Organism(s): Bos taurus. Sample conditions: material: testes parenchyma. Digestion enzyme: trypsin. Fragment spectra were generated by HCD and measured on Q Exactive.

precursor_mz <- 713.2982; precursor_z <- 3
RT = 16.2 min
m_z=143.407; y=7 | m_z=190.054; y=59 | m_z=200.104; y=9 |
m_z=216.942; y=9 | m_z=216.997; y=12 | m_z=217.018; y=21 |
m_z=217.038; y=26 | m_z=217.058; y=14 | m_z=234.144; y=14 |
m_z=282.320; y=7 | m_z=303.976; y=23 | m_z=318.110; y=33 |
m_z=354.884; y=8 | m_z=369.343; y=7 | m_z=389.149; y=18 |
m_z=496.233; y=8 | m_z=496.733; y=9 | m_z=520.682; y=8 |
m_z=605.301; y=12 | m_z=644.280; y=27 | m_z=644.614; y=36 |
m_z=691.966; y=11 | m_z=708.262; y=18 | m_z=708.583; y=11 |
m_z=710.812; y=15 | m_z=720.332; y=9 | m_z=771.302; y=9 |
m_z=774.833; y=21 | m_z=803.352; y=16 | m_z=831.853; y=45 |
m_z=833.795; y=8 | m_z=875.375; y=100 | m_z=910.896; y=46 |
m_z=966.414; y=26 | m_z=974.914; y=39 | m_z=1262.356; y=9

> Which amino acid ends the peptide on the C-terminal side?
Arginine, symbol R.

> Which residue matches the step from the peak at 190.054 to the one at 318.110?
Here the gap is 128.056, a match for glutamine (Q) with its residue mass of 128.059.

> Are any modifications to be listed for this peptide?
Modified: yes (acetylation on the N-terminus and oxidation on M1).

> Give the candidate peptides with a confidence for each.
{"(ac)-M(ox)QASGGGAGGAEDRDDQQSSR": "99%"}

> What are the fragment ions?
{"b1": 190.054, "internal-QA": 200.104, "b2": 318.110, "b3": 389.149, "y8^2": 496.233, "y5": 605.301, "precursor-CH4SO^3": 691.966, "y13^2": 710.812, "y6": 720.332, "y15^2": 774.833, "y16^2": 803.352, "y17^2": 831.853, "y18^2": 875.375, "y19^2": 910.896, "y20-NH3^2": 966.414, "y20^2": 974.914}